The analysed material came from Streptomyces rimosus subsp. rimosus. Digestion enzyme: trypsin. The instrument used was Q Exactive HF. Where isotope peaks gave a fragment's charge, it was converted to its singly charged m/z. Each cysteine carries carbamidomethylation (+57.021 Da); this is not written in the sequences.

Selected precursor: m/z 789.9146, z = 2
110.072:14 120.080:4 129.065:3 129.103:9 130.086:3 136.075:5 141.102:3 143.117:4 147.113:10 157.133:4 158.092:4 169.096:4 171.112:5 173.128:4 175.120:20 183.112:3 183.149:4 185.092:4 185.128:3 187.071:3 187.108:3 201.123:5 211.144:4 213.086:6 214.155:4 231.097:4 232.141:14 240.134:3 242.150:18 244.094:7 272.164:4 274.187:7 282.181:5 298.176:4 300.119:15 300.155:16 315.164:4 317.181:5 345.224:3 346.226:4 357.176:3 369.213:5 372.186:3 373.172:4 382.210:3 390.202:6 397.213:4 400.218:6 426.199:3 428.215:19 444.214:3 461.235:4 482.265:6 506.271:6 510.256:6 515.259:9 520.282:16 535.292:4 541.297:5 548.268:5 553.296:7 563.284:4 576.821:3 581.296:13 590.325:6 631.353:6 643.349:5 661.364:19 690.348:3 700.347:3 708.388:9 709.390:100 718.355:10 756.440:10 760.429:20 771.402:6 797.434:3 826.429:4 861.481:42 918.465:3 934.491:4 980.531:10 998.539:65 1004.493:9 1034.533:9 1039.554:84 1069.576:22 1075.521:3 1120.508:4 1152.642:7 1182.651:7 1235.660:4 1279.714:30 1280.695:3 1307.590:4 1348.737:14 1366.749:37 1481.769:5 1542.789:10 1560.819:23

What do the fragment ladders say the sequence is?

A neutral mass of 1577.815 Da follows from the precursor at m/z 789.9146 with charge 2+.

With water plus a proton (19.018) as the starting point, the y ladder from the C-terminus reads:
y1 175.120: +156.102 = R
y 590.325: +415.205 = an open gap
y 661.364: +71.039 = A
y 760.429: +99.065 = V
y 861.481: +101.052 = T
y 998.539: +137.058 = H
y 1069.576: +71.037 = A
y 1182.651: +113.075 = L/I
y 1279.714: +97.063 = P
y 1366.749: +87.035 = S
y 1481.769: +115.020 = D
Remainder from the last y ion to MH+: 97.05 = P

The b-ion series, read from the N-terminus, with a start of 1.007 (one proton):
b2 213.086: +212.079 = a gap that fits D + P (order open)
b3 300.119: +87.033 = S
b5 510.256: +210.137 = a gap that fits L/I + P (order open)
b6 581.296: +71.040 = A
b7 718.355: +137.059 = H
b9 918.465: +200.110 = a gap that fits L/I + S, or T + V (order open)

From these steps alone: PDSPLAHTVA[415.205]R. L is written for L/I.

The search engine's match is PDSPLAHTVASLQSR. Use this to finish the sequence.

- SLQS: calculated 415.207, observed 415.205
The whole peptide comes to 1577.816 Da, against 1577.815 measured.

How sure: high, 99%
Assigned peaks:
  175.12 y1
  590.33 y5
  661.36 y6
  760.43 y7
  861.48 y8
  998.54 y9
  1069.58 y10
  535.29 y10++
  1182.65 y11
  1279.71 y12
  1366.75 y13
  1481.77 y14
  213.09 b2
  300.12 b3
  510.26 b5
  581.30 b6
  718.36 b7
  918.47 b9
  158.09 y1-NH3
  643.35 y6-H2O
  980.53 y9-H2O
  631.35 y12-H2O++
  1348.74 y13-H2O
  563.28 b6-H2O
  700.35 b7-H2O
  185.09 a2
  553.30 a6
  143.12 VA-CO internal
  157.13 LA-CO internal
  171.11 VA internal
  173.13 TV-CO internal
  183.11 TV-H2O internal
  183.15 PL-CO internal
  185.13 LA internal
  201.12 TV internal
  211.14 PL internal
  214.16 LQ-CO internal
  242.15 LQ internal
  282.18 PLA internal
  298.18 SPL internal
  369.21 SPLA internal
  400.22 ASLQ internal
  110.07 imm. H